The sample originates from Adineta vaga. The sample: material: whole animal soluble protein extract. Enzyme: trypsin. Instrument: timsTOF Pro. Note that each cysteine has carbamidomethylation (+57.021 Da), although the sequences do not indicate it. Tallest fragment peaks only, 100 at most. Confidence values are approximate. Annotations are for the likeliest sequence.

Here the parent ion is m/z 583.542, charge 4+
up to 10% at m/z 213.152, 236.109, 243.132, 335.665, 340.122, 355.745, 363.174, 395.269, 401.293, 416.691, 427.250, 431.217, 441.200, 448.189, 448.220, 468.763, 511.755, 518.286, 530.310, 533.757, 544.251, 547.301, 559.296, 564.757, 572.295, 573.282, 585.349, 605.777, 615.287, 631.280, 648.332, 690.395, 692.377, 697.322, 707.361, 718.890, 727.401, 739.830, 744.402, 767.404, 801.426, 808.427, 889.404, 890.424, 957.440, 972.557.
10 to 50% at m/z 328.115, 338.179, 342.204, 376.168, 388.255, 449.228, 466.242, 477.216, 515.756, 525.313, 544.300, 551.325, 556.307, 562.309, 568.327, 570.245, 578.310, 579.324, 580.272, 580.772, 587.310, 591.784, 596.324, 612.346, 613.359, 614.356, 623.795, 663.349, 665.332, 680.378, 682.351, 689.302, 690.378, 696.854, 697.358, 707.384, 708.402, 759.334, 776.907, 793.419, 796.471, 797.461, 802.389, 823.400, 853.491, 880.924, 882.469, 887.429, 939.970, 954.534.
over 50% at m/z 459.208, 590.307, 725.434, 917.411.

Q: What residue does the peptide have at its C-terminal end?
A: Lysine, i.e. K.

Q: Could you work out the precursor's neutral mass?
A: A neutral mass of 2330.139 Da follows from (m/z − 1.00728) × 4.

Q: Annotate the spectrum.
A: int LE at 243.13, int PDD at 328.12, y3 at 388.26, y8^2+ at 427.25, int LPDD at 441.20, a4 at 449.23, b8^2+ at 459.21, int SHLQ at 466.24, y9-H2O^2+ at 468.76, b4 at 477.22, b9^2+ at 515.76, y4 at 525.31, a5 at 562.31, b5-H2O at 572.30, b10^2+ at 580.27, b10^2+ iso1 at 580.77, b5 at 590.31, y5 at 612.35, b11^2+ at 623.80, b12^2+ at 689.30, y6-NH3 at 708.40, y6 at 725.43, b13^2+ at 739.83, b14-H2O^2+ at 759.33, y7 at 796.47, b7 at 802.39, y8 at 853.49, b8 at 917.41, y9 at 954.53

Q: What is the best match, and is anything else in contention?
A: TTHHLPDDLESMTGAISHLQK
Match confidence: 99%